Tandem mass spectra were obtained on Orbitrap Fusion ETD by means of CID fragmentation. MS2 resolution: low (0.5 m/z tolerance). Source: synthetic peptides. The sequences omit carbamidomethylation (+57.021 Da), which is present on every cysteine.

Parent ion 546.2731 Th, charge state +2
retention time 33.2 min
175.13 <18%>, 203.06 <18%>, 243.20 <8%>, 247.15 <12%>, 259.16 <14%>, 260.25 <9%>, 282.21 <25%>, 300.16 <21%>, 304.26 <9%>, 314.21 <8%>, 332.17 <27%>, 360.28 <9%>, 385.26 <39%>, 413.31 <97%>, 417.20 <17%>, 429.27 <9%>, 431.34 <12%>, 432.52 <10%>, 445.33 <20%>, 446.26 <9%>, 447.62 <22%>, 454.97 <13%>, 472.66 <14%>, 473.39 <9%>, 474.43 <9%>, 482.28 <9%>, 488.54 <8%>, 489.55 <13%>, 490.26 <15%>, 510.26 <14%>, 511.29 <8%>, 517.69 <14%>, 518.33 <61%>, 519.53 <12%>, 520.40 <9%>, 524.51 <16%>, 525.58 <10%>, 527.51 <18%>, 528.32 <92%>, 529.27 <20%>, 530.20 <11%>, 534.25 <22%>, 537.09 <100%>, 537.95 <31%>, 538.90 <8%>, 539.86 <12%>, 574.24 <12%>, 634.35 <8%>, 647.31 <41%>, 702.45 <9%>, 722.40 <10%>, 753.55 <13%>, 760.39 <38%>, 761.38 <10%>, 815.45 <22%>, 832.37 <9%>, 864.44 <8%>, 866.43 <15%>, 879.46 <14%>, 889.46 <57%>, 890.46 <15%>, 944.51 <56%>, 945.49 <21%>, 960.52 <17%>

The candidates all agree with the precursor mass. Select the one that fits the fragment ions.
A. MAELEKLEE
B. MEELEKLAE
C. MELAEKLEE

A.

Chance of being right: 0.99
Peak identities: {"175.13": "a2", "203.06": "b2", "259.16": "y2-H2O", "314.21": "b3-H2O", "332.17": "b3", "445.33": "b4 or y7++", "518.33": "y4", "537.09": "parent-H2O++", "574.24": "b5", "647.31": "y5", "702.45": "b6", "760.39": "y6", "761.38": "y6 isotope", "815.45": "b7", "889.46": "y7", "890.46": "y7 isotope", "944.51": "b8", "945.49": "b8 isotope", "960.52": "y8"}